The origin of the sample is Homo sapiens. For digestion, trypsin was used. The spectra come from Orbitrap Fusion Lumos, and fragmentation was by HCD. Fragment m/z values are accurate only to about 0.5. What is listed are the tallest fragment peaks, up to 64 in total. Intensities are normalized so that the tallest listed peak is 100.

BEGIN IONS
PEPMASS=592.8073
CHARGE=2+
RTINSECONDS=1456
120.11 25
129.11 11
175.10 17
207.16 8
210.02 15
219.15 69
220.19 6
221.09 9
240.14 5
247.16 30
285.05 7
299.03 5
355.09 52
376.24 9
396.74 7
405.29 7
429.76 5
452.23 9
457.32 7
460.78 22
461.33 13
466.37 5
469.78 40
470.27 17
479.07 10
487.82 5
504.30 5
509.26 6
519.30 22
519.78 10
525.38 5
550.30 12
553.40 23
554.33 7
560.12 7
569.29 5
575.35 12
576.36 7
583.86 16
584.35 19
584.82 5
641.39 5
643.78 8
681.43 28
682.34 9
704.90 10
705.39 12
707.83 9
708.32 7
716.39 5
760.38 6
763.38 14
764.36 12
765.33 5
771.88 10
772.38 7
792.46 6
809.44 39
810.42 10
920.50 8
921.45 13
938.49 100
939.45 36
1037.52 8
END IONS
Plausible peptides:
  FVEQQSYKR (near certain)
PTMs: none
Calculated monoisotopic mass: 1183.5986 Da
Precursor mass error: +1.2 ppm
Explained intensity: 56%
Bond coverage: 7 of 8
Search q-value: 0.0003
From protein: Protein SCAF11 (SCAF11, Q99590)
Organism: Homo sapiens
Measured neutral mass: 1183.600 Da
Explained peaks: 175.10 = y1; 219.15 = a2; 247.16 = b2; 376.24 = b3; 405.29 = y6++; 460.78 = y7-H2O++; 466.37 = y3; 469.78 = y7++; 504.30 = b4; 519.30 = y8++; 553.40 = y4; 554.33 = y4 iso1; 583.86 = precursor-H2O++; 681.43 = y5; 682.34 = y5 iso1; 792.46 = y6-NH3; 809.44 = y6; 810.42 = y6 iso1; 920.50 = y7-H2O; 921.45 = y7-NH3; 938.49 = y7; 939.45 = y7 iso1; 1037.52 = y8